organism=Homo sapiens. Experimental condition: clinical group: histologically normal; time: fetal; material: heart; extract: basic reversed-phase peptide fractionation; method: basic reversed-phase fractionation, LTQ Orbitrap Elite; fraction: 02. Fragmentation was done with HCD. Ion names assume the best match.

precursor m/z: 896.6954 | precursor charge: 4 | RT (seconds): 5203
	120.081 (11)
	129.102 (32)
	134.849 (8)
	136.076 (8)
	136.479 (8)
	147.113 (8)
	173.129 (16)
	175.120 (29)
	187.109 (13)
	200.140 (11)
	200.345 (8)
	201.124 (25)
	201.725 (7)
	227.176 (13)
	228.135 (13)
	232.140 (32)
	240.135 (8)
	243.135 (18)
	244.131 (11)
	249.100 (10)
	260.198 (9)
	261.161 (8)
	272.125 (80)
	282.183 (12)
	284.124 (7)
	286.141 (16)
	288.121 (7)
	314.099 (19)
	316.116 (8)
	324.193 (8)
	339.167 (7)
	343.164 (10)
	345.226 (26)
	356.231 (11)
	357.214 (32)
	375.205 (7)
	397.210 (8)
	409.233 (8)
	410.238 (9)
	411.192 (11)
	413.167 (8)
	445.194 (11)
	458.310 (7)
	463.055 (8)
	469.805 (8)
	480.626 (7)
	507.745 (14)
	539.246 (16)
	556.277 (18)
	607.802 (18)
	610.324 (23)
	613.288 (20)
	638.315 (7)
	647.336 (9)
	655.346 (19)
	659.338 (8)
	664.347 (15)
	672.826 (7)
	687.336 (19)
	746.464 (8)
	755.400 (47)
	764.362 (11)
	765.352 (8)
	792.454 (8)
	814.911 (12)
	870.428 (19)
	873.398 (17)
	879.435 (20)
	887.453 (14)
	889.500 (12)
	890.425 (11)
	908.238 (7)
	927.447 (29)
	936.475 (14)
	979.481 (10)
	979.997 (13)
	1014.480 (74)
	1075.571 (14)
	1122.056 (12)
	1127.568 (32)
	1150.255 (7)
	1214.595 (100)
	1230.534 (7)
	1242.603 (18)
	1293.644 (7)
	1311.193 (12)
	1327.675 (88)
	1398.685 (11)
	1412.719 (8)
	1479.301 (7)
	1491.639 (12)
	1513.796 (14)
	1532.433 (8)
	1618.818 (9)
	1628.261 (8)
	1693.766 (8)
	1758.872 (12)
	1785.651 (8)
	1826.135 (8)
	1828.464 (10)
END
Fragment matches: 1214.595 y11 | 1327.675 y12 | 272.125 b3 | 1014.480 y9 | 755.400 y6 | 129.102 a2 | 232.140 y2 | 1127.568 y10 | 927.447 y8 | 175.120 y1 | 345.226 y3 | 201.124 internal VT | 879.435 y16++ | 613.288 b13-NH3++ | 655.346 b7 | 870.428 y7 | 1242.603 b13 | 607.802 y11++ | 556.277 b6 | 243.135 internal IE | 173.129 internal VT-CO | 286.141 internal GDL | 539.246 b6-NH3 | 664.347 y12++ | 1513.796 y14 | 507.745 y9++ | 227.176 internal II | 228.135 internal GVA | 187.109 internal VS | 814.911 y15++ | 1122.056 y21++ | 244.131 a3 | 445.194 internal SIED | 764.362 b16++ | 343.164 internal GDLG | 979.481 y18++ | 1412.719 b15 | 458.310 y4 | 288.121 internal TAD | 638.315 b7-NH3
Candidate: VGDLGNVTADKDGVADVSIEDSVISLSGDHC(+57.02)IIGR - 99%
Mods: carbamidomethylation on C31; Molecular formula: C149H247N43O57S; Monoisotopic mass: 3582.7472 Da; Precursor mass error: +1.5 ppm; Intensity explained: 62%; Protein: Superoxide dismutase [Cu-Zn] (SOD1, P00441); Residues: 82-116; Protein's organism: Homo sapiens; Residues whose order the peaks leave open: V1-D3, L4-N6, T8-G13, S18-I19, S22-V23, H30-C31